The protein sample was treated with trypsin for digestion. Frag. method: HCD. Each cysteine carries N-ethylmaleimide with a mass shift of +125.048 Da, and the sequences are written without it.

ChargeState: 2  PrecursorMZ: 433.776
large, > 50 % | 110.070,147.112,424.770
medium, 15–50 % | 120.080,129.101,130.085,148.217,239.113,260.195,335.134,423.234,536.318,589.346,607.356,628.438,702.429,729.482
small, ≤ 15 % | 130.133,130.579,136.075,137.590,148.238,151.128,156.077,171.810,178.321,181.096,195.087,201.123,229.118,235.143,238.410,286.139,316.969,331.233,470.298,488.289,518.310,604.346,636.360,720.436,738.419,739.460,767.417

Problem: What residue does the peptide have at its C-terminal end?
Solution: Lysine [K].

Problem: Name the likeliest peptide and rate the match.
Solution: HTALLALK (99%)

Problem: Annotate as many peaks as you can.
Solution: 110.070 immonium H; 129.101 y1-18; 130.085 y1-17; 147.112 y1; 239.113 b2; 260.195 y2; 331.233 y3; 423.234 b4; 424.770 parent-18^2; 518.310 b5-18; 536.318 b5; 589.346 b6-18; 607.356 b6; 628.438 y6; 702.429 b7-18; 720.436 b7; 729.482 y7

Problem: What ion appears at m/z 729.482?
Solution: It is y7 at m/z 729.482: the last 7 residues (TALLALK), charge 1+.

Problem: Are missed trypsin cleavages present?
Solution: The peptide contains none.